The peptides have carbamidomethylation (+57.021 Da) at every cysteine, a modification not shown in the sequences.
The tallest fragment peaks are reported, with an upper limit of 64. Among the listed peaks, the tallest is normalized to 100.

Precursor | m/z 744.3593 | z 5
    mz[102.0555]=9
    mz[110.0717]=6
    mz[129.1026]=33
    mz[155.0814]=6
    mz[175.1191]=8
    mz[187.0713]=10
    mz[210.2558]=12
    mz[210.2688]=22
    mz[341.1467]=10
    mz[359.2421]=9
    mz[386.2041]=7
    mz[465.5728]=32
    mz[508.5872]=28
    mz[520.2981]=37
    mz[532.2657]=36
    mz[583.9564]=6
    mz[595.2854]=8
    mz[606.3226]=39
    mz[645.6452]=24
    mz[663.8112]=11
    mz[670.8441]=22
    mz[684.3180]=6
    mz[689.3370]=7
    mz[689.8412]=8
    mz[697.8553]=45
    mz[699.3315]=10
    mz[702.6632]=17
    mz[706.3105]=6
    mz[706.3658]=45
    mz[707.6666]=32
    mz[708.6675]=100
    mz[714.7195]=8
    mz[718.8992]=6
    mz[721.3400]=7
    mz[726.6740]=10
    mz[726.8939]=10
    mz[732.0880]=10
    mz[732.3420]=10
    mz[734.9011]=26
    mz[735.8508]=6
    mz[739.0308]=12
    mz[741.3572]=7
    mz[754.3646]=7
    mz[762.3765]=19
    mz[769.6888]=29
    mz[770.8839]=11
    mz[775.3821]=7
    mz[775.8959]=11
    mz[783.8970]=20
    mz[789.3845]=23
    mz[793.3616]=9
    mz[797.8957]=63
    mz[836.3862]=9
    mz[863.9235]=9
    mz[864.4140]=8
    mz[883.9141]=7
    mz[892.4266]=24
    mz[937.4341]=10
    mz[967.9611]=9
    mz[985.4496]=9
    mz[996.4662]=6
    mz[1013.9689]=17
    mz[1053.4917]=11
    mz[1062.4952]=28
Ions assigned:
* 102.0555 = E immonium
* 155.0814 = int(PG)
* 175.1191 = y1
* 187.0713 = int(GE)
* 341.1467 = int(PGGE)
* 465.5728 = b13^3
* 508.5872 = b14^3
* 520.2981 = y9^2
* 532.2657 = b15^3
* 595.2854 = y17^3
* 606.3226 = y11^2
* 645.6452 = b19^3
* 670.8441 = y12^2
* 689.3370 = b13-17^2
* 689.8412 = b13-17^2 iso1
* 697.8553 = b13^2
* 699.3315 = y34^5
* 706.3658 = y13^2
* 707.6666 = b21^3
* 708.6675 = y21^3
* 726.6740 = b22^3
* 732.3420 = y22^3
* 762.3765 = b14^2
* 769.6888 = b23^3
* 770.8839 = y14^2
* 789.3845 = b15-17^2
* 793.3616 = b24^3
* 797.8957 = b15^2
* 836.3862 = b25^3
* 863.9235 = y16^2
* 883.9141 = y17-17^2
* 892.4266 = y17^2
* 967.9611 = b19^2
* 996.4662 = b20^2
* 1013.9689 = y20^2
* 1053.4917 = y21-18^2
* 1062.4952 = y21^2
First choice: KPRNRRGGGGENDEAPGGEGEGEAEGDAAPGQRRQR
Est. probability: 90%
Mods: none
Error: +3.8 ppm
Explained intensity: 73%
Bonds covered: 14 of 35
Order taken from the database: K1-P2, R3-D13, G17-E19, G26-D27, A28-Q35

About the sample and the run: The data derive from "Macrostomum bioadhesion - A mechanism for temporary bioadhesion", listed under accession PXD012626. The sample analysed here came from Macrostomum lignano. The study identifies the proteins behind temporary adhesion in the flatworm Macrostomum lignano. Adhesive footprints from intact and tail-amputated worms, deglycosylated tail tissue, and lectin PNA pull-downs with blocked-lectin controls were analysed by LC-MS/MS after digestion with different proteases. Conditions of this sample: strain: DV1; material: tail tissue; extract: deglycosylated. Peptides were produced with Lys-N as the protease. Acquired on Q Exactive with HCD.